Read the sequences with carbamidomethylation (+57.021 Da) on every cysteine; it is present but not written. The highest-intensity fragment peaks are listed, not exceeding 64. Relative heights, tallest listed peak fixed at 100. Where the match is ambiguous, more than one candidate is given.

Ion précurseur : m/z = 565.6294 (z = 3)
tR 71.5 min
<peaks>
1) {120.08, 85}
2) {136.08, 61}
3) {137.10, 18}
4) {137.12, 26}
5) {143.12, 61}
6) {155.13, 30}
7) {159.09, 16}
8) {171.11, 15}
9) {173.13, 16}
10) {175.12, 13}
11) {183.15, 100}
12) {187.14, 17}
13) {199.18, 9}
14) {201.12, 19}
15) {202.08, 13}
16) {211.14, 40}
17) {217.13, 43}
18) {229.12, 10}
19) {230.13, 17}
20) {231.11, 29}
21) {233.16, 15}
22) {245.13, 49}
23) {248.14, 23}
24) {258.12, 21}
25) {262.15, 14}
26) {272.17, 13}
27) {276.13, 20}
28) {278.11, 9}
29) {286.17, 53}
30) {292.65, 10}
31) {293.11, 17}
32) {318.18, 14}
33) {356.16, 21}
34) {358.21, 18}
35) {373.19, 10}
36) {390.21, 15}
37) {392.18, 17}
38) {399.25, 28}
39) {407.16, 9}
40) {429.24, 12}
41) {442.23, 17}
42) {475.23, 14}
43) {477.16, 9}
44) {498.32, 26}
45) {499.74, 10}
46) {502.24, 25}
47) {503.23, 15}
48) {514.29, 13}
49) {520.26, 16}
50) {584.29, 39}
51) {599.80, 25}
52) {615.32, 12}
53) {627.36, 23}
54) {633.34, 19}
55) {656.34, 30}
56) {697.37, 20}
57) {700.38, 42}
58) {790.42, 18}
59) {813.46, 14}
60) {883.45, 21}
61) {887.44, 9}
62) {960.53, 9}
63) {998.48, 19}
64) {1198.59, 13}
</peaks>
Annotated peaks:
y1 +K[Label:13C(6)15N(2)] 155.13
y2 +M 286.17
y3 +I 399.25
y4 +V 498.32
y5 +E 627.36
y6 +Y 790.42
b2 +QF 276.13
b3 +P 373.19
b4 +F 520.26
b5 +L 633.34
y1-H2O 137.12
b2-H2O 258.12
b3-NH3 356.16
b4-H2O 502.24
b4-NH3 503.23
b8-H2O 887.44
a2 248.14
int(PFL) 358.21
int(YEV) 392.18
int(NYE) 407.16
imm. F 120.08
imm. Y 136.08
Candidate peptides:
* QFPFLASNYEVIMK[Label:13C(6)15N(2)]	very strong
Formula: C74[13C]6H119N15[15N]2O21S
Mass error: +2.0 ppm
Intensity explained: 39%
Bond coverage: 10 of 13
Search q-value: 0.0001
Protein's organism: Homo sapiens
Precursor neutral mass: 1693.866 Da

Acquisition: The sample material stems from Homo sapiens. Recorded for this sample: strain: HEK293T; material: nuclear extract pull-down; extract: mononucleosome pull-down, in-gel digest; bait: H2AK119ub1 mononucleosome and unmodified H2A mononucleosome mixed. The digest was prepared with trypsin. Acquisition details: instrument Q Exactive, fragmentation HCD.